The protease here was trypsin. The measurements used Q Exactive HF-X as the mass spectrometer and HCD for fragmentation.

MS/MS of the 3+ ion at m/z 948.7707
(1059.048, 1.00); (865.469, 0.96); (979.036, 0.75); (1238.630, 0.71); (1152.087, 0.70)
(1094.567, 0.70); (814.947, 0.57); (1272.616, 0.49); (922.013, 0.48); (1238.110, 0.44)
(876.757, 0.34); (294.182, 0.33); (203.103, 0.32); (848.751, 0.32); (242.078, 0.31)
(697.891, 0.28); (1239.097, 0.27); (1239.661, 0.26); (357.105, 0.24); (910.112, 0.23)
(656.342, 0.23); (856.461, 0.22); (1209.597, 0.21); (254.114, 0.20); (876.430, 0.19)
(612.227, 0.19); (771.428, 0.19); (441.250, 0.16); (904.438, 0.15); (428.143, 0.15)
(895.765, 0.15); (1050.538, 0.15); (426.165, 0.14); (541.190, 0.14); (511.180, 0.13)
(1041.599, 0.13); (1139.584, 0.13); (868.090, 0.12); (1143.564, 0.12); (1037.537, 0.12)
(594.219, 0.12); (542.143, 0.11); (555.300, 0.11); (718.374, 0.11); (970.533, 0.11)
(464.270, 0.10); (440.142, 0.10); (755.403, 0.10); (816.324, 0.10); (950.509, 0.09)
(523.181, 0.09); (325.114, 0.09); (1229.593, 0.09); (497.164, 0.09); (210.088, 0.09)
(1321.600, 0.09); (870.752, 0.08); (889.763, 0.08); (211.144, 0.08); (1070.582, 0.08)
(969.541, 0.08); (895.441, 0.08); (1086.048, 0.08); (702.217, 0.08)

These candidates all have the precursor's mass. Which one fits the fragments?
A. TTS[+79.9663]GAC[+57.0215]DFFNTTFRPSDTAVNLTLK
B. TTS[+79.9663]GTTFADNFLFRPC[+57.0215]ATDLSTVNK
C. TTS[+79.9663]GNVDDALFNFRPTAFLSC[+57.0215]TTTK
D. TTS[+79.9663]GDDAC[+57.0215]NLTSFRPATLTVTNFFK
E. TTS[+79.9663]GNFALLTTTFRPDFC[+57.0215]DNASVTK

Answer D: TTS[+79.9663]GDDAC[+57.0215]NLTSFRPATLTVTNFFK. How many b and y ions match? 4 for A, 4 for B, 4 for C, 22 for D and 4 for E.

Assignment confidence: 0.98
Fragment annotation: b2 (203.10), y2 (294.18), y3 (441.25), b5 (542.14), y4 (555.30), y5 (656.34), y12^2 (697.89), y6 (755.40), y13^2 (771.43), y14^2 (814.95), y7 (856.46), y15^2 (865.47), y16^2 (922.01), y8 (969.54), y17-NH3^2 (970.53), y17^2 (979.04), y18-NH3^2 (1050.54), y18^2 (1059.05), y9 (1070.58), y19-NH3^2 (1086.05), y19^2 (1094.57), y20-NH3^2 (1143.56), y20^2 (1152.09), y21^2 (1209.60), y22-NH3^2 (1229.59), y22^2 (1238.11), y23-H3PO4^2 (1272.62), y23^2 (1321.60)